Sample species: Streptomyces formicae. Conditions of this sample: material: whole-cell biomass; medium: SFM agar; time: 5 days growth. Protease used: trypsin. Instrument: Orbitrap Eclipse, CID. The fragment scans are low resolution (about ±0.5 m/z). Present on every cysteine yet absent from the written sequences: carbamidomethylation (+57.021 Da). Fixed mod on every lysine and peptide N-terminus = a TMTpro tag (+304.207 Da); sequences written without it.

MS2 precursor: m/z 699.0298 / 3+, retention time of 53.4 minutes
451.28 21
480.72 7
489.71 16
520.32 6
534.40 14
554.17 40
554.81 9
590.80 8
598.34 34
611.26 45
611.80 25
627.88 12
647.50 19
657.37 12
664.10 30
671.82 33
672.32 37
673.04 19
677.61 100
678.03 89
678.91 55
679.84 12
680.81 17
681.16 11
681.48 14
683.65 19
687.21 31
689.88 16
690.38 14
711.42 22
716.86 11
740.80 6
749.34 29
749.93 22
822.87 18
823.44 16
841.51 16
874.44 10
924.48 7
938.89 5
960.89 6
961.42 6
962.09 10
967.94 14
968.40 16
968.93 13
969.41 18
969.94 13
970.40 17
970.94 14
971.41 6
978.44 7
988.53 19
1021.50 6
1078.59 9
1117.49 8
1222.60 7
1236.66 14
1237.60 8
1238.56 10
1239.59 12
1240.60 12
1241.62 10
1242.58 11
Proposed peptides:
  GASYGTHENYLM[Oxidation]K	almost certain, 99%
PTMs: oxidation on M12
Chemical formula: C80[13C]14H145N19[15N]4O28S
Error: -1.2 ppm
Explained intensity: 28%
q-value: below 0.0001
Order not shown by the fragments: G1-S3, Y4-T6
Peak assignments: y1 451.28, b7-H2O++ 480.72, b7++ 489.71, b3 520.32, b8++ 554.17, y2 598.34, b9++ 611.26, y7++ 627.88, y3 711.42, b11++ 749.34, b12++ or y11-H2O++ 822.87, b6 841.51, y4 874.44, b7 978.44, y5 988.53, y6 1117.49, y7-H2O 1236.66, y7-H2O M+1 1237.60